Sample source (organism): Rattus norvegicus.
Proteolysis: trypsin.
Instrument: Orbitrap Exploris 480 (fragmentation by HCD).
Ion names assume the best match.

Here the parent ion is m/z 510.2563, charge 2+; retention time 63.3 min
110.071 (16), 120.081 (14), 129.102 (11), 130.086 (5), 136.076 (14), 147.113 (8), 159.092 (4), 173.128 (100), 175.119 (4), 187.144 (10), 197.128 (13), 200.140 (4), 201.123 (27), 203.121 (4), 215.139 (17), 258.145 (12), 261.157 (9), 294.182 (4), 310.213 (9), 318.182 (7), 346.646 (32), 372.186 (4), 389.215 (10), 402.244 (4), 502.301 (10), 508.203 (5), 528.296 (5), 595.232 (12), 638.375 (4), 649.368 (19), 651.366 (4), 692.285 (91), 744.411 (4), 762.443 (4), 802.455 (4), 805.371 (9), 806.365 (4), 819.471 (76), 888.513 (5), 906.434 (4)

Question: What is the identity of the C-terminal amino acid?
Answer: R, arginine.

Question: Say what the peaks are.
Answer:
y1+: 175.119
y4+: 508.203
y5+: 595.232
y6+: 692.285
y6++: 346.646
y7+: 805.371
b2+: 215.139
b2-H2O+: 197.128
b3-H2O+: 310.213
a2+: 187.144

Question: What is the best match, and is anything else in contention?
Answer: LTIPSSC[+45.9877]PR (confidence 99%)
Likely also present: TVGLFLQGGK, 2+, precursor 510.30. Ions: y1+ 147.113, b2+ 201.123, b3+ 258.145, y3+ 261.157, y4+ 389.215, y5+ 502.301, y6+ 649.368, y8+ 819.471